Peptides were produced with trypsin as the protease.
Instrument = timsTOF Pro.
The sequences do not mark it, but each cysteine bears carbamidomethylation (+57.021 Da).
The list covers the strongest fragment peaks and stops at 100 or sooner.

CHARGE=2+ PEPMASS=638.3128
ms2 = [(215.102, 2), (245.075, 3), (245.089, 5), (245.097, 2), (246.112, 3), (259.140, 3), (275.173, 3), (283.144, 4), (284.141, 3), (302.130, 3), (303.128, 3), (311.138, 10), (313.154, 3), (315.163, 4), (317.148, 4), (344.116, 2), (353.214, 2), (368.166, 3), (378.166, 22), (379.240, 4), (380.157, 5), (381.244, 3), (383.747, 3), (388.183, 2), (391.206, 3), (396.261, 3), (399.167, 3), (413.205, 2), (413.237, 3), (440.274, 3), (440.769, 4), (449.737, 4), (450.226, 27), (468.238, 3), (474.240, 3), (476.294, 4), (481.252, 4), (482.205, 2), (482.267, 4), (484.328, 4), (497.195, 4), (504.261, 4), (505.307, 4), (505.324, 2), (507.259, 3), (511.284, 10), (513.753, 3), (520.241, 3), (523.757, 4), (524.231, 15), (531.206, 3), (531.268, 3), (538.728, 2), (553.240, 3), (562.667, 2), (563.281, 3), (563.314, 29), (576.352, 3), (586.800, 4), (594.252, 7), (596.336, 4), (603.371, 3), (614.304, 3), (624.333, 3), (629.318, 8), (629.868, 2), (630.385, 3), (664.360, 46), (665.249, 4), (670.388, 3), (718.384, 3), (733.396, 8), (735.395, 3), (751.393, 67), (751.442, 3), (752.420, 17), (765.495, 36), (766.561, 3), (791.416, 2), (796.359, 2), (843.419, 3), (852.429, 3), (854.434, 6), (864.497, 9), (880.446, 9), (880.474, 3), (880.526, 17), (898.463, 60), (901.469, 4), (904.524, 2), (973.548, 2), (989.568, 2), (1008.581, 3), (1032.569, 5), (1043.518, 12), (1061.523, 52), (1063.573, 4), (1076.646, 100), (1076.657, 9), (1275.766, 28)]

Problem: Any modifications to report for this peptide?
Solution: No modifications to list.

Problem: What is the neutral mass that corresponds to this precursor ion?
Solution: 1274.611 Da, found by subtracting 1.00728 from the m/z and multiplying the difference by 2.

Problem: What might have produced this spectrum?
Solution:
* DVYFSTLSSTR	0.99

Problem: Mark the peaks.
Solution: b2 215.102, y2-NH3 259.140, YF-CO internal 283.144, YF internal 311.138, b3 378.166, y8^2+ 449.737, y4 450.226, y9^2+ 531.268, y5 563.314, b5-H2O 594.252, y6 664.360, y7 751.393, y8-H2O 880.446, y8 898.463, y9-H2O 1043.518, y9 1061.523

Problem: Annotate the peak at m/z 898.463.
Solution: For m/z 898.463, the assignment is y8: the last 8 residues (FSTLSSTR), charge 1+.

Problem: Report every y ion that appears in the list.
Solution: y4, y5, y6, y7, y8 and y9.

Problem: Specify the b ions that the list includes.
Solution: b2 and b3.